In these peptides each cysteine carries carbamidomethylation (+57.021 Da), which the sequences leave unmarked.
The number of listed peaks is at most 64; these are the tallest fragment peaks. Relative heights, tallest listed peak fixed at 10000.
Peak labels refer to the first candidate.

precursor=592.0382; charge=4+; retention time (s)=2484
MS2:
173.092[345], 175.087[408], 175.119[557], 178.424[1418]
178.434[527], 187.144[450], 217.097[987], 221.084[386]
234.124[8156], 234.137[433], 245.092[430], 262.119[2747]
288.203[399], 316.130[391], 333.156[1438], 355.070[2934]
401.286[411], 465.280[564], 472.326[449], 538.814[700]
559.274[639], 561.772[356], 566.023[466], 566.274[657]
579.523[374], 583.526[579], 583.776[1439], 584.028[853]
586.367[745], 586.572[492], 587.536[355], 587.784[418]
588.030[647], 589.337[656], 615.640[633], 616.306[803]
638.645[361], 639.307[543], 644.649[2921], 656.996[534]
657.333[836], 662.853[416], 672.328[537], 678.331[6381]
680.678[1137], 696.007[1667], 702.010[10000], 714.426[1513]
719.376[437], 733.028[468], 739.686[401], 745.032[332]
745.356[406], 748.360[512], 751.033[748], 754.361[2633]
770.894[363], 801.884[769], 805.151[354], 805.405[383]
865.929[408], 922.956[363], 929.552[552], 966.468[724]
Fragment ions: y(1) = 175.119, y(2) = 288.203, y(3) = 401.286, y(4) = 472.326, y(5) = 586.367, y(6) = 714.426, y(8) = 929.552, y(8)^2+ = 465.280, y(9)^2+ = 538.814, y(10)^2+ = 589.337, y(11)^2+ = 662.853, y(13)^2+ = 801.884, y(14)^2+ = 865.929, y(15)^2+ = 922.956, y(15)^3+ = 615.640, y(16)^2+ = 966.468, y(16)^3+ = 644.649, y(17)^3+ = 678.331, y(18)^3+ = 702.010, y(19)^3+ = 751.033, b(2) = 262.119, b(3) = 333.156, b(2)-NH3 = 245.092, b(3)-NH3 = 316.130, b(7)-H2O = 745.356, a(2) = 234.124, precursor-H2O^4+ = 587.536, precursor-NH3^4+ = 587.784, internal AT = 173.092, precursor-NH3^4+ M+1 = 588.030
Call: NFATSNKM[+31.9898]DM[+15.9949]TFSKQNALLR
Assignment confidence: 90%
Lower-ranked matches: none
Modifications: dioxidation on M8 and oxidation on M10
Monoisotopic mass: 2364.1202 Da
Precursor error: +1.5 ppm
Intensity explained: 64%
Bond coverage: 17 of 19
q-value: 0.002
Taxon: Homo sapiens
Observed mass: 2364.124 Da

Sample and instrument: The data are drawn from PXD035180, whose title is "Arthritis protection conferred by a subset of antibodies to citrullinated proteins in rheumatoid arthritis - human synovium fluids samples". The sample was obtained from Homo sapiens. Conditions of this sample: material: synovial fluid, immunoprecipitated; clinical group: rheumatoid arthritis. Protein digestion was performed with trypsin. Acquisition: HCD on Orbitrap Fusion Lumos.